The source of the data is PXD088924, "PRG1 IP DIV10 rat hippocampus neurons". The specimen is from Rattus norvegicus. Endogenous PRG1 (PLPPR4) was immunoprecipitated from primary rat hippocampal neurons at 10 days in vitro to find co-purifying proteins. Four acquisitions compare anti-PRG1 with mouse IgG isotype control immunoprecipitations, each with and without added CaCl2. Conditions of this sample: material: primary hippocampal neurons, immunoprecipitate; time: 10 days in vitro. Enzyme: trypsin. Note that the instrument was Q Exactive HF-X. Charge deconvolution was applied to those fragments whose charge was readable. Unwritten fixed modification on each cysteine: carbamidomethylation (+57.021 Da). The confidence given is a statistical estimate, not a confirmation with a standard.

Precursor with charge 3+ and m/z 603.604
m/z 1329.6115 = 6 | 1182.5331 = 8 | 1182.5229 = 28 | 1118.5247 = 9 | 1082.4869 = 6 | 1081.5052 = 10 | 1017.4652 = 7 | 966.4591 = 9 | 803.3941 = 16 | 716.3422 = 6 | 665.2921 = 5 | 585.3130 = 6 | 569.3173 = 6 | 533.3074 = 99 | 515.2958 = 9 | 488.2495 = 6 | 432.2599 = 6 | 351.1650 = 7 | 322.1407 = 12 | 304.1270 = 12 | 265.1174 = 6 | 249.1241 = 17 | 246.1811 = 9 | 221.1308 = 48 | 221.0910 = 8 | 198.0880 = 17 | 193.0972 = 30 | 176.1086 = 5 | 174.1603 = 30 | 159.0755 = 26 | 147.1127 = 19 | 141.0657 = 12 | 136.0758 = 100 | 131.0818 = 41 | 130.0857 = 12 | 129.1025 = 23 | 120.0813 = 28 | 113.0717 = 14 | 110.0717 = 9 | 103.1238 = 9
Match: ASGYTFTDYAM[+15.9949]H[+15.9949]WVK, 0.60 or ASGYTFTDYAM[+15.9949]HW[+15.9949]VK, 0.05
Too few site-determining ions to place the modification firmly.
Ions assigned, assuming the first: 110.07: imm. H | 120.08: imm. F | 129.10: y1-H2O | 130.09: y1-NH3 | 131.08: a2 | 136.08: imm. Y | 141.07: b2-H2O | 147.11: y1 | 159.08: b2 | 193.10: int GY-CO | 198.09: b3-H2O | 221.09: int GY | 246.18: y2 | 249.12: int TF | 265.12: int YT | 304.13: int GYT-H2O | 322.14: int GYT | 432.26: y3 | 585.31: y4 | 665.29: y10²⁺ | 803.39: y6 | 966.46: y7 | 1118.52: y9-CH4SO | 1182.52: y9 | 1329.61: y10